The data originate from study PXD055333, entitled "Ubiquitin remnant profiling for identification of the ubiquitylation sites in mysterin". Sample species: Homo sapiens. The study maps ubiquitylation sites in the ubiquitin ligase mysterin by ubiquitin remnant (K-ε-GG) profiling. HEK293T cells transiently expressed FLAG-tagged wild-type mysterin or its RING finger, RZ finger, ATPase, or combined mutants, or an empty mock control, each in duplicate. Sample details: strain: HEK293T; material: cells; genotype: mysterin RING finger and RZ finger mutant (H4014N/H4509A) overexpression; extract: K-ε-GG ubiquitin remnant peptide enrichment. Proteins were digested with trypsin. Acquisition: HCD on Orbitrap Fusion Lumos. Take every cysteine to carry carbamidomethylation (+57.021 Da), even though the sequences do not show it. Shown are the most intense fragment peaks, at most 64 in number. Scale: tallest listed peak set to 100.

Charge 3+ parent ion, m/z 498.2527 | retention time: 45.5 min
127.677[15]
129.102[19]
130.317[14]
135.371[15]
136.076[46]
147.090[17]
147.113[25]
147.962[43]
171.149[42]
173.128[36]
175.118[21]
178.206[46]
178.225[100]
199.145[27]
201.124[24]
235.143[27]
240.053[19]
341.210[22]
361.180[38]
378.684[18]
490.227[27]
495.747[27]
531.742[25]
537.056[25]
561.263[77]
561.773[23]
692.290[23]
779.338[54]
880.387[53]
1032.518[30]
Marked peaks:
175.118: y1 +R
361.180: y3 +GE
490.227: y4 +E
561.263: y5 +A
692.290: y6 +M
779.338: y7 +S
880.387: y8 +T
561.773: y9^2 +K[GG]
201.124: b2 +IS
173.128: a2
First choice: ISGLK[GG]TSMAEGER
Chance of being right: 0.99
Molecular formula: C60H105N19O23S; Explained intensity: 38%; Backbone bonds with an ion: 9 of 12; Neutral mass: 1491.736 Da; Residues whose order the peaks leave open: I1-S2, G3-L4, G11-E12